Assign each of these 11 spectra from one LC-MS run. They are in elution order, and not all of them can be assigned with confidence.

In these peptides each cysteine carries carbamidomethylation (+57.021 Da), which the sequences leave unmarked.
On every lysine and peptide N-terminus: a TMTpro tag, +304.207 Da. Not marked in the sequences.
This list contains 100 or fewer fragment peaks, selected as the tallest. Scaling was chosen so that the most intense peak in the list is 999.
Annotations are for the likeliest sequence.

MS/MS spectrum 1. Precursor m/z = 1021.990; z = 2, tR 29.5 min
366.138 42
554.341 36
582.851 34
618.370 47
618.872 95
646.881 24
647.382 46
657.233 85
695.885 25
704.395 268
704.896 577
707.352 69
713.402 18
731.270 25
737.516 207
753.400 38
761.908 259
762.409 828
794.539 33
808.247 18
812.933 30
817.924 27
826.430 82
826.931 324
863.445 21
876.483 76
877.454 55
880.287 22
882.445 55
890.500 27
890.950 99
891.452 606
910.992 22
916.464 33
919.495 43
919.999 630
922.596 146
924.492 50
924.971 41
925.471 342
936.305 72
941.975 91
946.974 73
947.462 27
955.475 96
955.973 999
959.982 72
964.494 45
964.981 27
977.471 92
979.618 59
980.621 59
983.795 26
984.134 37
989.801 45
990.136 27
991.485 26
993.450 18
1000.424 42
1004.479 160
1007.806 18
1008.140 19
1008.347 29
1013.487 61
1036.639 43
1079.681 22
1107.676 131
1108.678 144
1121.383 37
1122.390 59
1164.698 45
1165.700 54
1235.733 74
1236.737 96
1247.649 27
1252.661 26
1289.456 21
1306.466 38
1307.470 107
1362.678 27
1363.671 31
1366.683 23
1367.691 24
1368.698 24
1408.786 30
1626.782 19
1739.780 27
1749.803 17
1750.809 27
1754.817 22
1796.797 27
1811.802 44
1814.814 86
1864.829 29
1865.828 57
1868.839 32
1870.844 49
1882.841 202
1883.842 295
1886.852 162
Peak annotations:
- 808.247: y7
- 936.305: y9 +GA
- 1121.383: y12 +GGA
- 1306.466: y14 +GQ
- 737.516: b1 +K
- 794.539: b2 +G
- 922.596: b3 +Q
- 979.618: b4 +G
- 1036.639: b5 +G
- 1107.676: b6 +A
- 1164.698: b7 +G
- 582.851: b7 2+
- 1235.733: b8 +A
- 618.370: b8 2+
- 646.881: b9 2+ +G
- 704.395: b10 2+ +D
- 761.908: b11 2+ +D
- 826.430: b12 2+ +E
- 890.950: b13 2+ +E
- 955.475: b14 2+ +E
- 695.885: b10-NH3 2+
- 753.400: b11-NH3 2+
- 882.445: b13-NH3 2+
- 1079.681: a6
- 980.621: b4 isotope
- 1108.678: b6 isotope
- 1165.700: b7 isotope
- 1236.737: b8 isotope
Top hit: KGQGGAGAGDDEEED
Certainty: 0.99
Formula: C70[13C]14H133N19[15N]4O35 | Calculated mass: 2041.9686 Da | Species: Mus musculus | Observed mass: 2041.965 Da

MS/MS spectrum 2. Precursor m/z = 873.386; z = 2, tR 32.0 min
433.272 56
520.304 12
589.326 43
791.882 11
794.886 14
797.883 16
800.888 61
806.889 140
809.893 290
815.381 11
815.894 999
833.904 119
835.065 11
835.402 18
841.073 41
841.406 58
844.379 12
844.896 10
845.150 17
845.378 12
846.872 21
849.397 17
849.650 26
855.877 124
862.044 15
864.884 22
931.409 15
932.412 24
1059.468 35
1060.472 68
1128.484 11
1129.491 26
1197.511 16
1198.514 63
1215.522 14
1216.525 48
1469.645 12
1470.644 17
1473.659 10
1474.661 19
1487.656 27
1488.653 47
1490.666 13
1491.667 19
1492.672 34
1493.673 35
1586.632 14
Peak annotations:
- 844.379: y8
- 931.409: y9 +S
- 1059.468: y11 +GA
- 433.272: b1 +Q
- 520.304: b2 +S
- 1128.484: y12-H3PO4
- 1215.522: y13-H3PO4
- 589.326: b3-H3PO4
- 845.378: y8 isotope
Top hit: QSS[+79.9663]GASSSSFSSSR
Certainty: 0.90
Formula: C60[13C]7H110N19[15N]2O31P | Calculated mass: 1744.7590 Da | Species: Mus musculus | Observed mass: 1744.757 Da

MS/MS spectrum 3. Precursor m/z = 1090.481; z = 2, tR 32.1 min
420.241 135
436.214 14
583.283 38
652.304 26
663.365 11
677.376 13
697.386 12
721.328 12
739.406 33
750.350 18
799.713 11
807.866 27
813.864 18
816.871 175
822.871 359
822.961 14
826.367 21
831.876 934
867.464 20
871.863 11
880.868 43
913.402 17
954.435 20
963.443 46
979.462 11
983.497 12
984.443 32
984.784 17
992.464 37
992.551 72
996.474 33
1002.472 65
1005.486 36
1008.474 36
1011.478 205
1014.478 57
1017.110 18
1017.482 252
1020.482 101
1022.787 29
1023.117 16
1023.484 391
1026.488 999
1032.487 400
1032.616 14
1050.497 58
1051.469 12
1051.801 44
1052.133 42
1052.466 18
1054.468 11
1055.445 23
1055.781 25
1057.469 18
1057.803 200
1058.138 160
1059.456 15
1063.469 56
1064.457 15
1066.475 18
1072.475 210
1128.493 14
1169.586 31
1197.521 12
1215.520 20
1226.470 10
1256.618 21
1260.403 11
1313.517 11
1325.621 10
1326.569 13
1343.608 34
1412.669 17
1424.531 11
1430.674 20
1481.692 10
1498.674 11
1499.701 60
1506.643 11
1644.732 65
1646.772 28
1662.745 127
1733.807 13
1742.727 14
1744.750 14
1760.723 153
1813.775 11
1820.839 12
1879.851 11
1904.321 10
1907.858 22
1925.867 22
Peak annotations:
- 436.214: y4
- 583.283: y5 +F
- 1226.470: y12
- 1760.723: y16
- 880.868: y16 2+
- 420.241: b1 +D
- 739.406: b3 +YR
- 867.464: b4 +Q
- 1169.586: b8
- 1256.618: b9 +S
- 1430.674: b11 +SS
- 1744.750: b13 +S[+79.9663]F
- 652.304: y6-H3PO4
- 826.367: y8-H3PO4
- 913.402: y9-H3PO4
- 984.443: y10-H3PO4
- 1128.493: y12-H3PO4
- 1215.520: y13-H3PO4
- 1424.531: y14-NH3
- 1662.745: y16-H3PO4
- 1742.727: y16-H2O
- 831.876: y16-H3PO4 2+
- 871.863: y16-H2O 2+
- 1412.669: b11-H2O
- 1499.701: b12-H3PO4
- 750.350: b12-H3PO4 2+
- 1646.772: b13-H3PO4
- 1733.807: b14-H3PO4
- 1813.775: b14-H2O
- 1820.839: b15-H3PO4
- 1907.858: b16-H3PO4
- 954.435: b16-H3PO4 2+
Top hit: DYRQSSGASSSS[+79.9663]FSSSR
Certainty: 0.80
Other possibilities: DYRQSSGASS[+79.9663]SSFSSSR (0.10); DYRQSSGASSS[+79.9663]SFSSSR (0.10)
Localization is not certain.
Species: Mus musculus | Observed mass: 2178.947 Da

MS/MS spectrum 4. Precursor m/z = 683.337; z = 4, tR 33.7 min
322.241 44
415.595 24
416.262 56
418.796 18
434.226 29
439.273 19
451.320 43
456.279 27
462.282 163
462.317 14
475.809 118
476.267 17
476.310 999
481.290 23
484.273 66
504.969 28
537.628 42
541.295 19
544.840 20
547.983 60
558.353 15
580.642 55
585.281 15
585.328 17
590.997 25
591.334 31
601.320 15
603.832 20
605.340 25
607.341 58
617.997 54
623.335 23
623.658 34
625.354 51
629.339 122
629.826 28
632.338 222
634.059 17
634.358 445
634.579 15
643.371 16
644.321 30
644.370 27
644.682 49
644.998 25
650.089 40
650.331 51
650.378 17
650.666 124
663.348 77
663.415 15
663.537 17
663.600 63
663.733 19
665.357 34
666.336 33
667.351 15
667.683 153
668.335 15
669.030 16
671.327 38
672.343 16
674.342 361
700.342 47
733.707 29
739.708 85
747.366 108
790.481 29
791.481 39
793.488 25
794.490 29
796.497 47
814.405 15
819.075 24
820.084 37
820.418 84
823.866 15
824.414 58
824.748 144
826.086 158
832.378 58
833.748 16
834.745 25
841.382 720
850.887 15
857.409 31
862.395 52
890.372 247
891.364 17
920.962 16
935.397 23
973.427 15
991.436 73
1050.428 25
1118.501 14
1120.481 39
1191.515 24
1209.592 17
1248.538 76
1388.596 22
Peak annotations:
- 416.262: y3 +LQR
- 632.338: y5 +SE
- 747.366: y6 +D
- 862.395: y7 +D
- 991.436: y8 +E
- 1120.481: y9 +E
- 1191.515: y10 +A
- 1248.538: y11 +G
- 890.372: y15 2+
- 418.796: b2 2+ +KV
- 476.310: b3 2+ +D
- 544.840: b4 2+ +H
- 415.595: b5 3+ +R
- 439.273: b6 3+ +A
- 537.628: b9 3+ +S[+79.9663]GA
- 580.642: b10 3+ +E
- 623.658: b11 3+ +E
- 700.342: b13 3+ +DD
- 973.427: y8-H2O
- 1388.596: y13-H3PO4
- 841.382: y15-H3PO4 2+
Top hit: KVDHRAS[+79.9663]GAEEDDSELQR
Certainty: 0.99
Formula: C97[13C]14H183N30[15N]4O43P | Calculated mass: 2729.3267 Da | Species: Mus musculus | Observed mass: 2729.319 Da

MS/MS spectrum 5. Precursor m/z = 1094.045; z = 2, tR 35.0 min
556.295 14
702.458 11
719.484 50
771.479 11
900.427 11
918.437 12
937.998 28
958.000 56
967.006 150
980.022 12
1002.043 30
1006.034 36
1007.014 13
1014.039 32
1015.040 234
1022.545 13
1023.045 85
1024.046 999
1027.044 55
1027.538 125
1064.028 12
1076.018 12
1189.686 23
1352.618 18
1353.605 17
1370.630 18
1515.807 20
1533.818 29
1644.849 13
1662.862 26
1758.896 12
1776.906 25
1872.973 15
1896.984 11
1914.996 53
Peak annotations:
- 702.458: b3 +RLQ
- 1189.686: b8
- 556.295: y4-H2O
- 900.427: y7-H3PO4
- 771.479: b4-H2O
- 1515.807: b11-H3PO4
- 1644.849: b12-H3PO4
- 1758.896: b13-H3PO4
- 1914.996: b14-H3PO4
- 958.000: b14-H3PO4 2+
Top hit: RLQSIGTENT[+79.9663]EENRR
Certainty: 0.45
Other possibilities: RLQS[+79.9663]IGTENTEENRR (0.35)
Localization is not certain.
Observed mass: 2186.075 Da

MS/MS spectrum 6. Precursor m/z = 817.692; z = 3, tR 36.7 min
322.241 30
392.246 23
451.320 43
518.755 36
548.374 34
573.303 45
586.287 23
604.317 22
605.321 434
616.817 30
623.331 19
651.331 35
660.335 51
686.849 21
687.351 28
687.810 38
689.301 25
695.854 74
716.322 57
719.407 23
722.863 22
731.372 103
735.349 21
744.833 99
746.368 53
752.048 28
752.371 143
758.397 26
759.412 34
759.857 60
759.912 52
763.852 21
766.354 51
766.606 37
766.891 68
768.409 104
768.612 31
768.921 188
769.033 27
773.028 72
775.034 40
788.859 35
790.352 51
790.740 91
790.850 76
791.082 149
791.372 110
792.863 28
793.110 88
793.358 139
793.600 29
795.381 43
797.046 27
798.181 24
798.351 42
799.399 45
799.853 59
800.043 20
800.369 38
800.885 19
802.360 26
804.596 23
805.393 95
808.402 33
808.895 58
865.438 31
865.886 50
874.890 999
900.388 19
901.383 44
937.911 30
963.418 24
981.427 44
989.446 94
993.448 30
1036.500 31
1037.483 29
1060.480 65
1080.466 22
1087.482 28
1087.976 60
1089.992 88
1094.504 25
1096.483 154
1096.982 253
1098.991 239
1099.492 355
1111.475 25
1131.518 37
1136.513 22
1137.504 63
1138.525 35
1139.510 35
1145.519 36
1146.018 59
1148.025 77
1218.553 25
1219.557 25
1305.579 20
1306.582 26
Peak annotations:
- 687.810: y15 2+
- 716.322: y16 2+ +G
- 744.833: y17 2+ +G
- 874.890: y19 2+ +PY
- 392.246: b1 +S
- 963.418: b6
- 735.349: y7-NH3
- 993.448: y11-NH3
- 1136.513: y13-H2O
- 1137.504: y13-NH3
- 865.886: y19-H2O 2+
- 937.911: y21-H3PO4 2+
- 981.427: y22-H3PO4 2+
- 605.321: b4-H3PO4
- 865.438: b6-H3PO4
- 1036.500: b9-H3PO4
- 1089.992: b22-H3PO4 2+
Top hit: SSGS[+79.9663]PYGGGYGSGGGSGGYGSRR
Certainty: 0.90
Formula: C92[13C]7H149N30[15N]2O39P | Calculated mass: 2450.0573 Da | Observed mass: 2450.054 Da

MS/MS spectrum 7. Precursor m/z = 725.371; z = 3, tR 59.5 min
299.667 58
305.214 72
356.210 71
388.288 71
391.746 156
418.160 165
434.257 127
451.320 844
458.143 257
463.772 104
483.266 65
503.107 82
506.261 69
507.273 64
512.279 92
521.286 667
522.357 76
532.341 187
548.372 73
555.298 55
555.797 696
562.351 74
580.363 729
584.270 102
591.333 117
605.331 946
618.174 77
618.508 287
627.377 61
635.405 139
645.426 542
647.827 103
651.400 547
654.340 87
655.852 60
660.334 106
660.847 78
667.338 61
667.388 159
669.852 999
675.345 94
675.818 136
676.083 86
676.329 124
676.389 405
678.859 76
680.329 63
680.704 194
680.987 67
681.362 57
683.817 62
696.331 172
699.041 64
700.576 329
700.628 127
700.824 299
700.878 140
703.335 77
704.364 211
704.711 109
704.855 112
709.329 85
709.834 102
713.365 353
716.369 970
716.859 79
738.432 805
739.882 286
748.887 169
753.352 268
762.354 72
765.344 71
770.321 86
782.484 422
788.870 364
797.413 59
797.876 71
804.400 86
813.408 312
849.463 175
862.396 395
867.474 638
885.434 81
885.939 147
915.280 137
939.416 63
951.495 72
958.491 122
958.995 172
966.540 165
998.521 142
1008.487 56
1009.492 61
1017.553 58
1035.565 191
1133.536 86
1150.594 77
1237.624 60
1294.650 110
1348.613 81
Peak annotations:
- 451.320: y1 +K
- 580.363: y2 +E
- 651.400: y3 +A
- 738.432: y4 +S
- 867.474: y5 +E
- 966.540: y6 +V
- 1133.536: y7 +S[+79.9663]
- 765.344: y11 2+
- 532.341: b2 +NI
- 645.426: b3 +I
- 782.484: b4 +H
- 391.746: b4 2+
- 463.772: b6 2+ +GS
- 521.286: b7 2+ +D
- 762.354: b11 2+
- 797.876: b12 2+ +A
- 862.396: b13 2+ +E
- 562.351: y2-H2O
- 849.463: y5-H2O
- 1035.565: y7-H3PO4
- 1150.594: y8-H3PO4
- 1237.624: y9-H3PO4
- 1294.650: y10-H3PO4
- 647.827: y10-H3PO4 2+
- 512.279: b7-H2O 2+
- 555.797: b8-H3PO4 2+
- 605.331: b9-H3PO4 2+
- 669.852: b10-H3PO4 2+
- 709.834: b10-H2O 2+
- 713.365: b11-H3PO4 2+
- 753.352: b11-H2O 2+
- 748.887: b12-H3PO4 2+
- 788.870: b12-H2O 2+
- 813.408: b13-H3PO4 2+
- 305.214: intact tag
Top hit: NIIHGSDS[+79.9663]VESAEK
Certainty: 0.98
Formula: C77[13C]14H151N20[15N]4O34P | Calculated mass: 2173.0913 Da | Observed mass: 2173.091 Da

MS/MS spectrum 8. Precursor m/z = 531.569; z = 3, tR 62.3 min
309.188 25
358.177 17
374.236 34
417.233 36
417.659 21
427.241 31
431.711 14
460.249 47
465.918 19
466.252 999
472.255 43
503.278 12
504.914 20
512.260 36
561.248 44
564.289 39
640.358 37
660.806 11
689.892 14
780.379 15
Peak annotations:
- 564.289: y6
- 561.248: y10 2+
- 358.177: b3 2+ +S[+79.9663]SR
- 431.711: b4 2+ +F
- 780.379: y8-H3PO4
- 512.260: y10-H3PO4 2+
- 309.188: b3-H3PO4 2+
- 660.806: b10-H3PO4 2+
Top hit: S[+79.9663]SRFS[+79.9663]GGFGAR
Certainty: 0.85
Formula: C56[13C]7H100N18[15N]2O24P2 | Calculated mass: 1591.6870 Da | Species: Mus musculus | Observed mass: 1591.685 Da

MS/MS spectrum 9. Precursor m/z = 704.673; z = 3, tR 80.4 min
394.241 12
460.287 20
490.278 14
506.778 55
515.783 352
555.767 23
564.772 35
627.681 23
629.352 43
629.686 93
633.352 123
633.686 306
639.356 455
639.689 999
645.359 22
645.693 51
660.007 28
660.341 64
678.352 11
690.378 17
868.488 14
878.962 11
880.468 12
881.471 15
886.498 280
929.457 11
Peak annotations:
- 460.287: y4
- 690.378: y6 +TE
- 886.498: y8 +PV
- 868.488: y8-H2O
- 394.241: b5-H3PO4 2+
- 564.772: b8-H3PO4 2+
Top hit: GS[+79.9663]LSRSSS[+79.9663]PVTELTAR
Certainty: 0.35
Other possibilities: GSLS[+79.9663]RSSS[+79.9663]PVTELTAR (0.25); GSLSRSS[+79.9663]S[+79.9663]PVTELTAR (0.05); GSLSRS[+79.9663]SS[+79.9663]PVTELTAR (0.05)
Localization is not certain.
Observed mass: 2110.997 Da

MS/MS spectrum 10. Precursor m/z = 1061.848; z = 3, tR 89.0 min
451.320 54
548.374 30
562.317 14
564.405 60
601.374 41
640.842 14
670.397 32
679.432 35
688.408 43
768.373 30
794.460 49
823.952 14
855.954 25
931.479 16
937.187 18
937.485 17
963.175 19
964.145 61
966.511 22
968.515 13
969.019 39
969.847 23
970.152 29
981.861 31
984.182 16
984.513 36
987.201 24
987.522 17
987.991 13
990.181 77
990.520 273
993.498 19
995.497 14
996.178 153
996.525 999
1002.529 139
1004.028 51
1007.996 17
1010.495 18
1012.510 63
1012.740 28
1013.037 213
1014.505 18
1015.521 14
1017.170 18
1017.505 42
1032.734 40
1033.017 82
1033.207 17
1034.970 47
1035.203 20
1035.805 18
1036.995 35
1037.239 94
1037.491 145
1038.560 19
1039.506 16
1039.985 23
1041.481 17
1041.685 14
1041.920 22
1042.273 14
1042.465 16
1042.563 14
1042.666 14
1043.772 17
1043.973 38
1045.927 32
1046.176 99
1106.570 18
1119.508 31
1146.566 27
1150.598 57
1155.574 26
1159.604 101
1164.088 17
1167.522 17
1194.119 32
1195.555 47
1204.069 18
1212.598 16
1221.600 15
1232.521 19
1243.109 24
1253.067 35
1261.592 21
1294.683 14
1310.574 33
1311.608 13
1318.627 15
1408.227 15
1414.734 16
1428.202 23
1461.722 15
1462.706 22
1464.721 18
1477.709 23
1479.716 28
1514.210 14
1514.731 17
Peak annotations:
- 451.320: y1 +K
- 564.405: y2 +L
- 679.432: y3 +D
- 794.460: y4 +D
- 966.511: y6 +GD
- 1294.683: y9 +SQL
- 984.513: y16 2+
- 1033.017: y17 2+ +P
- 1159.604: y19 2+ +PR
- 1243.109: y20 2+ +S[+79.9663]
- 1119.508: b6
- 1195.555: b19 2+
- 1253.067: b20 2+ +D
- 1310.574: b21 2+ +D
- 1150.598: y19-H2O 2+
- 1194.119: y20-H3PO4 2+
- 601.374: b3-H3PO4
- 768.373: b4-H3PO4
- 1043.973: b16-H2O 2+
- 1146.566: b19-H3PO4 2+
- 1204.069: b20-H3PO4 2+
- 1261.592: b21-H3PO4 2+
Top hit: RGT[+79.9663]S[+79.9663]PRPPEGGLGYSQLGDDDLK
Certainty: 0.75
Other possibilities: RGTS[+79.9663]PRPPEGGLGYS[+79.9663]QLGDDDLK (0.10)
Localization is not certain.
Species: Mus musculus | Observed mass: 3182.522 Da

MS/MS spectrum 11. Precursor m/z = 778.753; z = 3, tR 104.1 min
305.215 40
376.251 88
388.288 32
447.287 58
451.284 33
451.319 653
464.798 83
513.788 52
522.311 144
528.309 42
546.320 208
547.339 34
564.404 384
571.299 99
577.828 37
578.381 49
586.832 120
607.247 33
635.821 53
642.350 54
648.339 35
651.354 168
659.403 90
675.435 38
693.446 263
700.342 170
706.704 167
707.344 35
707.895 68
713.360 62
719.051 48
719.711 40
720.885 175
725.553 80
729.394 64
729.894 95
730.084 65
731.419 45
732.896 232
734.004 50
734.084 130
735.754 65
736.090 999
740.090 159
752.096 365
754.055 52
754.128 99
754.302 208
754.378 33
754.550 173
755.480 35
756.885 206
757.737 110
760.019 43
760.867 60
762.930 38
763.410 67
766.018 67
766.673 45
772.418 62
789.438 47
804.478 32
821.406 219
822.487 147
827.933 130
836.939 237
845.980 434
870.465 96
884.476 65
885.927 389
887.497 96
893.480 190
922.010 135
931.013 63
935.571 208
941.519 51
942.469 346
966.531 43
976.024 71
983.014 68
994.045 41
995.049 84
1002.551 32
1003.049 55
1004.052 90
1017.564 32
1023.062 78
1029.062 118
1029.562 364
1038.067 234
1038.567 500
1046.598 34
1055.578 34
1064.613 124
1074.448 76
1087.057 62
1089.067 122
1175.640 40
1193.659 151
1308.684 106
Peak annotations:
- 451.319: y1 +K
- 564.404: y2 +I
- 693.446: y3 +E
- 822.487: y4 +E
- 935.571: y5 +L
- 1064.613: y6 +E
- 1193.659: y7 +E
- 1308.684: y8 +D
- 732.896: y9 2+ +R
- 789.438: y10 2+ +L
- 845.980: y11 2+ +L
- 376.251: b1 +A
- 870.465: b5
- 513.788: b6 2+ +R
- 571.299: b7 2+ +D
- 635.821: b8 2+ +E
- 700.342: b9 2+ +E
- 756.885: b10 2+ +L
- 821.406: b11 2+ +E
- 885.927: b12 2+ +E
- 942.469: b13 2+ +I
- 675.435: y3-H2O
- 804.478: y4-H2O
- 1046.598: y6-H2O
- 1175.640: y7-H2O
- 887.497: y12-H3PO4 2+
- 931.013: y13-H3PO4 2+
- 546.320: b3-H3PO4
- 659.403: b4-H3PO4
- 464.798: b6-H3PO4 2+
- 522.311: b7-H3PO4 2+
- 586.832: b8-H3PO4 2+
- 651.354: b9-H3PO4 2+
- 707.895: b10-H3PO4 2+
- 772.418: b11-H3PO4 2+
- 836.939: b12-H3PO4 2+
- 893.480: b13-H3PO4 2+
- 305.215: intact tag
Top hit: AST[+79.9663]LLRDEELEEIK
Certainty: 0.75
Other possibilities: AS[+79.9663]TLLRDEELEEIK (0.20)
Localization is not certain.
Species: Mus musculus | Observed mass: 2333.237 Da

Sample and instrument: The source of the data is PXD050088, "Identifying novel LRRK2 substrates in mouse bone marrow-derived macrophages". Organism: Mus musculus. Experimental condition: material: bone marrow-derived macrophages. The enzyme used for digestion was trypsin. The peptide ions were fragmented by CID; the mass spectrometer was Orbitrap Eclipse.